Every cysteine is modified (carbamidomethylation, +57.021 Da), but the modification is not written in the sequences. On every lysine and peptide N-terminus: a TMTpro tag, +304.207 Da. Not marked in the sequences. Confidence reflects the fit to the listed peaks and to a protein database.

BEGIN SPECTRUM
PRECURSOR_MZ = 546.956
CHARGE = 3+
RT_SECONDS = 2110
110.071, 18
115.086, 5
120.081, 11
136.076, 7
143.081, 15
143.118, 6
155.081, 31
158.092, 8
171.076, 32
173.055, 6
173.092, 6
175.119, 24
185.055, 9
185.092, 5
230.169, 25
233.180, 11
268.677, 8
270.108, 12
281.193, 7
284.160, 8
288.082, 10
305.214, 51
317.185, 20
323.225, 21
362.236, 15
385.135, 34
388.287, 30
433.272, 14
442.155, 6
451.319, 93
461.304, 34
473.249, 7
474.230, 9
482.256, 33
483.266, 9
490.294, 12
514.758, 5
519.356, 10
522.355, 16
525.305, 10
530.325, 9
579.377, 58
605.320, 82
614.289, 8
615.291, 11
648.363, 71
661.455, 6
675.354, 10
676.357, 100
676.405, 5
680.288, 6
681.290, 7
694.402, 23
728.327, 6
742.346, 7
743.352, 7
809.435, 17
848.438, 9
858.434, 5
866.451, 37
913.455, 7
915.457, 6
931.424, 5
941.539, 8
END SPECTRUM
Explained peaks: 155.081 int PG | 173.055 int N[Deamidated]G | 270.108 int PGN[Deamidated] | 288.082 int GN[Deamidated]D | 305.214 intact tag | 362.236 b1 | 385.135 int PGN[Deamidated]D | 433.272 b2 | 442.155 int PGN[Deamidated]DG | 451.319 y1 | 473.249 y7-H2O^2 | 482.256 y7^2 | 522.355 y2 | 579.377 y3 | 605.320 b4 | 648.363 a5 | 676.357 b5 | 694.402 y4 | 809.435 y5 | 848.438 y6-H2O | 866.451 y6
First choice: GAN[Deamidated]GAPGN[Deamidated]DGAK
How sure: 95%
Runners-up: n/a
Chemical formula: C56[13C]14H113N15[15N]4O25
Calculated monoisotopic mass: 1637.8506 Da
Source protein: Collagen alpha-1(I) chain (COL1A1, P02452)
Stretches of unproven order: N3-G4

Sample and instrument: The sample comes from Homo sapiens. The peptides come from proteins digested with trypsin. How were the spectra acquired? On Orbitrap Exploris 480, using HCD.